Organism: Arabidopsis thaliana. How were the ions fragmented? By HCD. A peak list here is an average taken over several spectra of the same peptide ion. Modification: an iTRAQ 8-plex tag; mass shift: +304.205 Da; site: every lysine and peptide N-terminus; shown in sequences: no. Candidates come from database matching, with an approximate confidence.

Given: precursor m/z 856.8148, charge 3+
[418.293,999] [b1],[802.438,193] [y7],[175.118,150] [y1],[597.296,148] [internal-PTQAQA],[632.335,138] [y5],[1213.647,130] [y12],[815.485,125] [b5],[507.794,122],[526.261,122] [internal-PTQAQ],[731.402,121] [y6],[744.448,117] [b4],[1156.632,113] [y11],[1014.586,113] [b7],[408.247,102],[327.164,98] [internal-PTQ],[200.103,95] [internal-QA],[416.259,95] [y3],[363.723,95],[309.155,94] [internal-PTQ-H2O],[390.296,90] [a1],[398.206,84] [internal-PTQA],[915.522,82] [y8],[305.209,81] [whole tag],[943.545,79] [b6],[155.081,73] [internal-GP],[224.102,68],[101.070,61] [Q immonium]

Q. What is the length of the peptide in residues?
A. 22 residues in total.

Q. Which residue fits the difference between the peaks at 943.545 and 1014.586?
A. The distance between the peaks is 71.041, which fits the residue mass of alanine (A), 71.037.

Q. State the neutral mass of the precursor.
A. The m/z less the proton mass (1.00728), all multiplied by 3, is 2567.423 Da.

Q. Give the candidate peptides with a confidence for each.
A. IPTQAQAIVEGPGSLAVSELQR
Certainty: high, 99%

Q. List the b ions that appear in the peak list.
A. b1, b4, b5, b6 and b7.

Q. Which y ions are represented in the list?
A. y1, y3, y5, y6, y7, y8, y11 and y12.

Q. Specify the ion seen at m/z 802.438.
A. m/z 802.438 = y7; the last 7 residues (AVSELQR), charge 1+.